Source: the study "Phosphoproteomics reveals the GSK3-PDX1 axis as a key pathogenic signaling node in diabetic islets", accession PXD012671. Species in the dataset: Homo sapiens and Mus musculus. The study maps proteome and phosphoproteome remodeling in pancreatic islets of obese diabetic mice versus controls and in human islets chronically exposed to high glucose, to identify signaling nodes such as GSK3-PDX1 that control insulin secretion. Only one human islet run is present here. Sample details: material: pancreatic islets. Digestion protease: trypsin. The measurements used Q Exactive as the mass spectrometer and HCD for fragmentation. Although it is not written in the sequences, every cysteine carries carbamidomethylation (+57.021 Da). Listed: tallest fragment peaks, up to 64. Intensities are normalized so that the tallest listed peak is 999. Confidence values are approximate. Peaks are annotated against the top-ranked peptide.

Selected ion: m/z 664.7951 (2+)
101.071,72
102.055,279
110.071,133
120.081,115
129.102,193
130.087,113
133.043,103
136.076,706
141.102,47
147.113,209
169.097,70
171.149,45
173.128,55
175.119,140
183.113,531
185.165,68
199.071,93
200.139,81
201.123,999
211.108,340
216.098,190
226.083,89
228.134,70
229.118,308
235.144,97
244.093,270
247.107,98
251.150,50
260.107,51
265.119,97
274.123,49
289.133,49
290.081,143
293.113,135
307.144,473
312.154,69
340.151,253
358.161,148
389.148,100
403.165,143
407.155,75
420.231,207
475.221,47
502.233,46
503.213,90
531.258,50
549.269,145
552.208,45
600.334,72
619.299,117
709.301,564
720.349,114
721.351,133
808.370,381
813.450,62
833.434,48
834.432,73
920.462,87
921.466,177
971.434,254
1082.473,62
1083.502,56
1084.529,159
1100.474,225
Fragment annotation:
147.113  y1
307.144  y2
420.231  y3
549.269  y4
709.301  y5
808.370  y6
971.434  y7
1100.474  y8
229.118  b2
358.161  b3
129.102  y1-H2O
130.087  y1-NH3
289.133  y2-H2O
531.258  y4-H2O
1082.473  y8-H2O
211.108  b2-H2O
340.151  b3-H2O
503.213  b4-H2O
102.055  a1
201.123  a2
260.107  internal VC
265.119  internal EY-CO
274.123  internal LC
290.081  internal CE
293.113  internal EY
389.148  internal VCE
403.165  internal CEL
502.233  internal VCEL
133.043  imm. C(cam)
136.076  imm. Y
Hits:
* EVEYVCELCK (almost certain)
Mods: only the fixed ones
Elemental formula: C56H89N13O20S2
Monoisotopic mass: 1327.5788 Da
Error: -2.4 ppm
Intensity explained: 65%
Cleavages seen: 8 of 9
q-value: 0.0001
Precursor neutral mass: 1327.576 Da
Order not shown by the fragments: E1-V2